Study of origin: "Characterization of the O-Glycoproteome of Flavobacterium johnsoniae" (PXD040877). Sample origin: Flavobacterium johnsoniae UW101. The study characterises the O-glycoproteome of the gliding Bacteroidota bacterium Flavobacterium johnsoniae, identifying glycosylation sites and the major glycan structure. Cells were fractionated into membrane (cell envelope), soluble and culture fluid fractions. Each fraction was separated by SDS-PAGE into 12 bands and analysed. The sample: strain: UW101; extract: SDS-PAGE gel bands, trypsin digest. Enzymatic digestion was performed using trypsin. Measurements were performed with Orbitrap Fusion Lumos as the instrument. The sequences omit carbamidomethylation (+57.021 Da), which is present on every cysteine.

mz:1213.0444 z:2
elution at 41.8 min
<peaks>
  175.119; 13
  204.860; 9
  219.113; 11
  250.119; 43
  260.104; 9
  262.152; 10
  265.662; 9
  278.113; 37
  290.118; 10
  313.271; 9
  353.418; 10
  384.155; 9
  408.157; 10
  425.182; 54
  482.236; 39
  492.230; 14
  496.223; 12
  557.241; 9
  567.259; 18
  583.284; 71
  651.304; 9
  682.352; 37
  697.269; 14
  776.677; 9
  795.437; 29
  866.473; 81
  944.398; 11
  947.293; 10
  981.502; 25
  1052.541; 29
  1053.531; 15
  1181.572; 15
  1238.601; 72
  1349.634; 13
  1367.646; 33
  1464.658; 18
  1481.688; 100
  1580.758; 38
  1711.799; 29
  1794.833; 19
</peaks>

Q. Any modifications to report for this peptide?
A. Yes, the peptide bears oxidation on M6.

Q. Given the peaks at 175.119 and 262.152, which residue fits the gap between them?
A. Observed 87.033, residue mass 87.032, matched to serine (S).

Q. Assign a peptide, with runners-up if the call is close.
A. NYFAAM[+15.9949]MVNEGEADALVTGYSR - 99%

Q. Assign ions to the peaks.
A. y1 (175.119); internal FA (219.113); a2 (250.119); b2-18 (260.104); y2 (262.152); b2 (278.113); internal AAM[+15.9949] (290.118); b3-17 (408.157); b3 (425.182); y4 (482.236); b4 (496.223); b5 (567.259); y5 (583.284); y6 (682.352); b6-17 (697.269); y7 (795.437); y8 (866.473); b8 (944.398); y9 (981.502); y10 (1052.541); y11 (1181.572); y12 (1238.601); y13-18 (1349.634); y13 (1367.646); y14-17 (1464.658); y14 (1481.688); y15 (1580.758); y16 (1711.799); y17-64 (1794.833)

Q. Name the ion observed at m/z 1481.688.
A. Ion y14 is the peak at m/z 1481.688: the last 14 residues (NEGEADALVTGYSR), charge 1+.

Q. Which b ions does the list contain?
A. b2, b3, b4, b5 and b8.

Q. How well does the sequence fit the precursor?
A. With a calculated m/z of 1213.0436, the error comes to +0.7 ppm.

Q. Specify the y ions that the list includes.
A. y1, y2, y4, y5, y6, y7, y8, y9, y10, y11, y12, y13, y14, y15 and y16.